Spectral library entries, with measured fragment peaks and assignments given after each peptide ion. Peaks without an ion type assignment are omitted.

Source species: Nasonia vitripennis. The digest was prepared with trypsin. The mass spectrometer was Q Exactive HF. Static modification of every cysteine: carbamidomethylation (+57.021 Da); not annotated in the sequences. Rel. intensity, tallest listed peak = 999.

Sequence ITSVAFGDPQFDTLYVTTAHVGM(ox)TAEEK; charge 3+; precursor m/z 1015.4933
- pic 215.139 / 206 (b2)
- pic 226.118 / 233 (PQ internal)
- pic 258.144 / 203 (y2-H2O)
- pic 284.160 / 423 (b3-H2O)
- pic 359.193 / 292 (TSVA internal)
- pic 383.230 / 198 (b4-H2O)
- pic 781.335 / 224 (y7)
- pic 880.411 / 161 (y8)
- pic 953.471 / 132 (y9-CH4SO)
- pic 998.494 / 134 (b10-H2O)
- pic 1005.988 / 448 (y18-H2O^2)
- pic 1017.463 / 247 (y9)
- pic 1088.518 / 171 (y10)
- pic 1095.542 / 232 (y20-CH4SO^2)
- pic 1118.532 / 174 (y20-H2O^2)
- pic 1127.541 / 999 (y20^2)
- pic 1189.552 / 160 (y11)
- pic 1213.563 / 302 (y22^2)
- pic 1226.601 / 156 (y12-CH4SO)
- pic 1287.104 / 229 (y23^2)
- pic 1290.600 / 440 (y12)
- pic 1322.620 / 313 (y24^2)
- pic 1389.669 / 323 (y13)
- pic 1488.729 / 152 (y14-CH4SO)
- pic 1552.735 / 311 (y14)
Chance of being right: 0.99